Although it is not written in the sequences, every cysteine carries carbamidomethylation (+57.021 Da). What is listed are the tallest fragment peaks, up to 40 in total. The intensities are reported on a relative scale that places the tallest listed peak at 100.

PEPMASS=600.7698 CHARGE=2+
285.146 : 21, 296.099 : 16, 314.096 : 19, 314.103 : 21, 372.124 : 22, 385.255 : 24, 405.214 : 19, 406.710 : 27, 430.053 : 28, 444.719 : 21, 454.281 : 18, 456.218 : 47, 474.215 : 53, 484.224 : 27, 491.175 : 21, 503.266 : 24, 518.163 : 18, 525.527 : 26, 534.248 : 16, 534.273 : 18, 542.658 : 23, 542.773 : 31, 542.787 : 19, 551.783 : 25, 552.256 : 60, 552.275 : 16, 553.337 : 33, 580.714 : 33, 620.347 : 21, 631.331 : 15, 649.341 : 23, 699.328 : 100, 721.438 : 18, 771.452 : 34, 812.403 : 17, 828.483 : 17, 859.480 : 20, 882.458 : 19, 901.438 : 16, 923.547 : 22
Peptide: EDSGLFS(ph)PIR (confidence 99%)
Mods: phosphorylation on S7 | Theoretical neutral mass: 1199.5224 Da | Explained intensity: 34% | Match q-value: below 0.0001 | Neutral mass: 1199.525 Da | Order not fixed by the main ion series: E1-G4, P8-R10
Ions assigned: 314.096 -> b3-H2O, 385.255 -> y3, 405.214 -> int. SGLF, 406.710 -> y6 2+, 454.281 -> y4-H3PO4, 534.248 -> y4-H2O, 551.783 -> p-H3PO4 2+, 552.256 -> y4, 699.328 -> y5, 771.452 -> y7-H3PO4, 812.403 -> y6

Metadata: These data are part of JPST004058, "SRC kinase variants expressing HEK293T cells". Sample species: Homo sapiens. Sample conditions: strain: HEK293T; material: cell lysate; extract: TiO2 phosphopeptide enrichment. The protein sample was treated with trypsin for digestion.